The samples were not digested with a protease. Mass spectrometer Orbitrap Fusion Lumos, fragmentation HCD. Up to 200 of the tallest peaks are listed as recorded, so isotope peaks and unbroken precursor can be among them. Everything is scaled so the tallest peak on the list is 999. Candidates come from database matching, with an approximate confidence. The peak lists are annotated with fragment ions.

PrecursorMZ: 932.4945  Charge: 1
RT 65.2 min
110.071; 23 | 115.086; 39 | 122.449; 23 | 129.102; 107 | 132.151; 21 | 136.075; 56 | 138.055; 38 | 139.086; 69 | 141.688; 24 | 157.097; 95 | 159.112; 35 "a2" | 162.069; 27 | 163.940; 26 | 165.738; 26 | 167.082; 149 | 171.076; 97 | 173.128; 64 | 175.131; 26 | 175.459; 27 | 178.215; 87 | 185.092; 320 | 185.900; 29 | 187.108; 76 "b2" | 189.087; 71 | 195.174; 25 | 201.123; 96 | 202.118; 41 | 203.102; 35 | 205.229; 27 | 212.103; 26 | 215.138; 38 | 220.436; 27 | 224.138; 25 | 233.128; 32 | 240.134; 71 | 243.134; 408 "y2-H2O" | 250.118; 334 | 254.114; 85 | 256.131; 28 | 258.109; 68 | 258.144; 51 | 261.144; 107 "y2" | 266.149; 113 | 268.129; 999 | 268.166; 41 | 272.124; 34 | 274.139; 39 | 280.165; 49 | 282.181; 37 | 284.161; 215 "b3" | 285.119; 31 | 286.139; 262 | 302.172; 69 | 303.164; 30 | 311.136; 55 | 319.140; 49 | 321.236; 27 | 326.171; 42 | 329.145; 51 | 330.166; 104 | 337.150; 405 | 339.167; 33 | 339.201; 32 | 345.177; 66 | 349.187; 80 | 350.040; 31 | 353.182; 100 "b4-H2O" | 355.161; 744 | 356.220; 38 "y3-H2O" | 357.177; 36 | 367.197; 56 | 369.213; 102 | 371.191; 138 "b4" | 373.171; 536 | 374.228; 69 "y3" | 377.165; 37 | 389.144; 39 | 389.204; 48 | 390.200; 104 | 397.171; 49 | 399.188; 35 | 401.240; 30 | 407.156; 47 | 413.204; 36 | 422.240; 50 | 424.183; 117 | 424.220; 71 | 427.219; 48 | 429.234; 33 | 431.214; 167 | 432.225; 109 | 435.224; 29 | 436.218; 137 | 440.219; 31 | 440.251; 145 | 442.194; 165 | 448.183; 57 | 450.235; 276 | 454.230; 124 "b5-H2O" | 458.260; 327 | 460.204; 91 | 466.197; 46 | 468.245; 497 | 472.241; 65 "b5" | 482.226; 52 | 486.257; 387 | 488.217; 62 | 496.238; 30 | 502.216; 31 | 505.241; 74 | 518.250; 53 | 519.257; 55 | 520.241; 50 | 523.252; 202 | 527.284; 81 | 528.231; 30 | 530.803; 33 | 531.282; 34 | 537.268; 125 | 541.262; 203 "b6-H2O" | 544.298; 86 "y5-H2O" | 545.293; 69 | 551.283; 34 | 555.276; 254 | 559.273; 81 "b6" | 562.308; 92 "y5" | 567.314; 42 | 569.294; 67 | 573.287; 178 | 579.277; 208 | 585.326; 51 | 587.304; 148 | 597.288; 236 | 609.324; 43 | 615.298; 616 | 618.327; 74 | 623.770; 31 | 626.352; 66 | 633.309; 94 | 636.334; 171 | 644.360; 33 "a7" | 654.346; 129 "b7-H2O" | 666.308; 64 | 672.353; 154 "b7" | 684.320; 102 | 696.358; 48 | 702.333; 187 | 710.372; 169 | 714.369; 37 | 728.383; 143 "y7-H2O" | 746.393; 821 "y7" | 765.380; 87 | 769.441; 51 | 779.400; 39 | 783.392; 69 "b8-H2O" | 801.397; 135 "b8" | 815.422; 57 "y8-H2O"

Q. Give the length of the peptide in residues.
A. It contains 9 residues.

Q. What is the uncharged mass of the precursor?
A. Computed: 931.487 Da. Method: (m/z − 1.00728) × 1.

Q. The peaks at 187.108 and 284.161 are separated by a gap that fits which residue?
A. It works out to 97.053, which fits proline (P) (residue mass 97.053).

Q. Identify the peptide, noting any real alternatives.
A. VSPSTSLEL (99%)

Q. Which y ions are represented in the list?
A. y2, y3, y5 and y7.

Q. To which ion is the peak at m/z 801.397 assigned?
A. m/z 801.397 is due to b8, that is, the first 8 residues (VSPSTSLE), charge 1+.